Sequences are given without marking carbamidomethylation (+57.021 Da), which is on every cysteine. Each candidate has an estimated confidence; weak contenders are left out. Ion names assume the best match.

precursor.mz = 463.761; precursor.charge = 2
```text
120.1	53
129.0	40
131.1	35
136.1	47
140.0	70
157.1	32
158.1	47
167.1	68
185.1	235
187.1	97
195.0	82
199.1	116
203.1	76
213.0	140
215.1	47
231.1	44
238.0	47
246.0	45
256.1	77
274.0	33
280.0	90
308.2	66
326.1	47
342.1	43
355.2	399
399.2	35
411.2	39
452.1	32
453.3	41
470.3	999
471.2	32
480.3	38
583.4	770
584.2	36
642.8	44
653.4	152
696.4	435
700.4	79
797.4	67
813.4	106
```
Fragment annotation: 470.3 y4, 583.4 y5, 696.4 y6, 355.2 y3, 185.1 y1, 653.4 b6-H2O, 213.0 b2-H2O, 256.1 y2, 203.1 a2, 167.1 y1-H2O, 797.4 y7, 326.1 b3-H2O, 231.1 b2, 453.3 y4-NH3, 584.2 y5 isotope, 399.2 y7++, 471.2 y4 isotope
Ranking:
  ETLIDVAR[Label:13C(6)15N(4)] (confidence 99%)
Modifications: a heavy SILAC label on R8
Theoretical neutral mass: 925.5108 Da
Explained intensity: 73%
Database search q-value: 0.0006
Organism: Homo sapiens

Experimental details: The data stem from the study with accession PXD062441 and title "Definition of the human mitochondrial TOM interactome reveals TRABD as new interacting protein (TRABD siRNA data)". The sample analysed here came from Homo sapiens. Peptides were generated by digestion with trypsin. Run on Orbitrap Ascend, fragmented with HCD. Fragment tolerance: 0.5 m/z.